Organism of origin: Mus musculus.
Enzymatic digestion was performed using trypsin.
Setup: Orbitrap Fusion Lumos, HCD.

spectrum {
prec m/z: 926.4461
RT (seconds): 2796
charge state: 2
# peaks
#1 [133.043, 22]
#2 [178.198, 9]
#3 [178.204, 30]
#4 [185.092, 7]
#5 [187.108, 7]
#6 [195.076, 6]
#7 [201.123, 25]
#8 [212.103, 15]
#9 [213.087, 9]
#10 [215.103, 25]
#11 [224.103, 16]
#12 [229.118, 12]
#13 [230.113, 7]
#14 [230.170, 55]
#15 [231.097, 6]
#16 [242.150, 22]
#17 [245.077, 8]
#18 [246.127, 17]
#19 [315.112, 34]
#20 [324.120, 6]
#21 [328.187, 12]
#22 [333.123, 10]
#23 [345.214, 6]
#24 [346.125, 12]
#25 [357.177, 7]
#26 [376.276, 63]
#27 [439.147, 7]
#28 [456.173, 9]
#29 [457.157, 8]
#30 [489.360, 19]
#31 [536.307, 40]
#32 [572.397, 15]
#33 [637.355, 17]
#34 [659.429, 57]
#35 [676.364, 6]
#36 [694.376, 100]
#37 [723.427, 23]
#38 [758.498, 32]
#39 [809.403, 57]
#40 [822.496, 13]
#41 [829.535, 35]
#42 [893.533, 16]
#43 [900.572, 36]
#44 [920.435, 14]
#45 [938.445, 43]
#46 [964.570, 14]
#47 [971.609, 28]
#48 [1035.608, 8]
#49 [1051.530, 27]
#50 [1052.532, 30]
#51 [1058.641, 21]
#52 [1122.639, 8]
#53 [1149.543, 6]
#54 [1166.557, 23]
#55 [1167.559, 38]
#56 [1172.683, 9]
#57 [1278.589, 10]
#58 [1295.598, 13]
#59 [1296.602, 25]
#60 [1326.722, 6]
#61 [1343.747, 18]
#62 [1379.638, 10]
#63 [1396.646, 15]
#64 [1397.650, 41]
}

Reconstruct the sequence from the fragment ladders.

The precursor, m/z 926.4461 with charge state 2+, has neutral mass 1850.878 Da.

Reading from the C-terminal end, the y series starts at water plus a proton (19.018):
y1 376.276: +357.258 = K(+229.16)
y2 536.307: +160.031 = C(+57.02)
y3 637.355: +101.048 = T
y4 694.376: +57.021 = G
y5 809.403: +115.027 = D
y6 938.445: +129.042 = E
y7 1051.530: +113.085 = L/I
y8 1166.557: +115.027 = D
y9 1295.598: +129.041 = E
y10 1396.646: +101.048 = T
Going from the last y ion to the whole peptide (MH+): 455.24 = a gap, not read here

Beginning at a proton (1.007), read the b ions from the N-terminus:
b2 215.103: +214.096 = a mass that would fit D + V
b3 328.187: +113.084 = L/I

Across the two ladders, b 328.187 to the complement of y 1396.646: 128.06 = Q

Reading, N- to C-terminus: {214.096}LQTEDLEDGTC[+57.0215]K[+229.1629] (unresolved stretches are given as masses). Leu and Ile weigh the same, so both are written L.

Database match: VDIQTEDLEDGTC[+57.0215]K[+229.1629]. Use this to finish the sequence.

214.096 = VD (calculated 214.095)
Calculated mass 1850.877 Da; observed 1850.878 Da.

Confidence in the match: secure
Identified fragments: 133.043 immonium C(cam) | 187.108 a2 | 215.103 b2 | 230.170 whole tag | 328.187 b3 | 346.125 int. TED | 357.177 int. DIQ | 376.276 y1 | 536.307 y2 | 637.355 y3 | 676.364 y4-H2O | 694.376 y4 | 809.403 y5 | 920.435 y6-H2O | 938.445 y6 | 1051.530 y7 | 1052.532 y7 13C | 1166.557 y8 | 1295.598 y9 | 1396.646 y10